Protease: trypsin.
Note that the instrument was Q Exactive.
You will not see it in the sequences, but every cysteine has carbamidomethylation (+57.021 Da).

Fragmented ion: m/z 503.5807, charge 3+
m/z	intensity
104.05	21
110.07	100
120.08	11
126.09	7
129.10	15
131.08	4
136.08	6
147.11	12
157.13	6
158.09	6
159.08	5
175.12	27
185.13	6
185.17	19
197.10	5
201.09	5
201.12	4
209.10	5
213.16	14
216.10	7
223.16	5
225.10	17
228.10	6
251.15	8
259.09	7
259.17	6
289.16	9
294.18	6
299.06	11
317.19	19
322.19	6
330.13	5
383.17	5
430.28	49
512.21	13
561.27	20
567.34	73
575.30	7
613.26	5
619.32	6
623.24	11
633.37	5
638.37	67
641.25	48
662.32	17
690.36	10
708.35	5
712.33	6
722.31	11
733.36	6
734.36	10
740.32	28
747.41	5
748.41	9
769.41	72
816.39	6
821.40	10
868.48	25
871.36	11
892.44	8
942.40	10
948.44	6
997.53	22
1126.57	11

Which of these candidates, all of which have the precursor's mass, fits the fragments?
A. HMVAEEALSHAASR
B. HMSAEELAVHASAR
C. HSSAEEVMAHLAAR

The answer is C. In terms of matched b and y ions, the counts are 1 for A, 1 for B and 16 for C.

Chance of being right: 99%
Assignments:
- 110.07: imm H
- 567.34: y5
- 769.41: y7
- 638.37: y6
- 430.28: y4
- 641.25: b6
- 740.32: b7
- 175.12: y1
- 868.48: y8
- 997.53: y9
- 104.05: imm M
- 317.19: y3
- 225.10: b2
- 512.21: b5
- 623.24: b6-H2O
- 722.31: b7-H2O
- 1126.57: y10
- 871.36: b8
- 942.40: b9
- 251.15: int HL
- 259.09: int EE
- 185.13: int LA
- 322.19: int AHL
- 158.09: y1-NH3
- 157.13: int LA-CO
- 712.33: a7
- 201.09: int AE
- 159.08: int SA
- 330.13: int AEE
- 223.16: int HL-CO
- 209.10: int AH
- 197.10: a2
- 383.17: b4
- 613.26: a6
- 131.08: int SA-CO